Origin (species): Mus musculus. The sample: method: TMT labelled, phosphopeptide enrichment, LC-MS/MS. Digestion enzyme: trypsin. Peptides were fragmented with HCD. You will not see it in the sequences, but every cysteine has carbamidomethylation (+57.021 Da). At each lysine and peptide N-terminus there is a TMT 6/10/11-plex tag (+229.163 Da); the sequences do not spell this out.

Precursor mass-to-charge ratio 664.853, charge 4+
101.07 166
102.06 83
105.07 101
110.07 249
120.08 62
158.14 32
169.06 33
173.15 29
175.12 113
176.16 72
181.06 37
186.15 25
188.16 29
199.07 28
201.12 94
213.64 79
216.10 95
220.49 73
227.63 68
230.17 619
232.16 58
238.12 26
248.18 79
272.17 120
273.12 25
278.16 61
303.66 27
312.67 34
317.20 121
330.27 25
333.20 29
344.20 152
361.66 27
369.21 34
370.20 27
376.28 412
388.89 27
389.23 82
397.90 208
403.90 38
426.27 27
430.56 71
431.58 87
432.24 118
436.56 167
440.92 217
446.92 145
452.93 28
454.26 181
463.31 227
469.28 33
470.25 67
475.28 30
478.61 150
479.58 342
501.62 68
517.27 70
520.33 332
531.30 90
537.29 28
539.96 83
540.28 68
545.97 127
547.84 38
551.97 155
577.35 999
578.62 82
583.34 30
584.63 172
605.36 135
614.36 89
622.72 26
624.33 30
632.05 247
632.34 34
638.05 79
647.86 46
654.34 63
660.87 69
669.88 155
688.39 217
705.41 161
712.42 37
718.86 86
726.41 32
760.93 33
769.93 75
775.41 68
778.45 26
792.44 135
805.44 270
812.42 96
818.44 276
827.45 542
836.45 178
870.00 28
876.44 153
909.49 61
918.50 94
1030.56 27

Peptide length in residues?
Residue count: 18.

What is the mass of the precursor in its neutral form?
Evaluating 4 × (m/z − 1.00728) gives 2655.383 Da.

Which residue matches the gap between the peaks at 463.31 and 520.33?
The gap comes to 57.02. The residue that fits is glycine (G), residue mass 57.02.

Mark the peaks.
y1 +K (376.28), y2 +S (463.31), y2++ (232.16), y3 +G (520.33), y4 +G (577.35), y5 +Q (705.41), y6 +S (792.44), b1 +S (317.20), b2 +H (454.26), b2++ (227.63), b3++ +T (278.16), b4++ +S(ph) (361.66), b7++ +LKD (654.34), b7+++ (436.56), b8++ +E (718.86), b8+++ (479.58), b9++ +L (775.41), b9+++ (517.27), b11++ +SD (876.44), b11+++ (584.63), y5-NH3 (688.39), y5-H2O++ (344.20), b3-H2O (537.29), b4-H3PO4 (624.33), b4-H3PO4++ (312.67), b5-H3PO4++ (369.21), b6-H3PO4++ (547.84), b7-H3PO4++ (605.36), b8-H3PO4++ (669.88), b9-H3PO4++ (726.41), b10-H3PO4++ (769.93), b11-H3PO4++ (827.45), a2 (426.27), internal LS (201.12), internal SQ (216.10), internal SQG (273.12), imm(Q) (101.07), imm(E) (102.06), imm(H) (110.07), tag ion (230.17)

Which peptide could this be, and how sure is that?
SHTS(ph)LKDELSDISQGGSK (prob. 0.85); alternatively SHT(ph)SLKDELSDISQGGSK (prob. 0.15)
Same sequence; the site is what is uncertain.

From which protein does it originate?
Isoform 2 of C-Jun-amino-terminal kinase-interacting protein 4 (Spag9, Q58A65-2), residues 242 to 259 (shared; other genes: 5).

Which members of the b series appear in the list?
b1, b2, b3, b4, b7, b8, b9 and b11.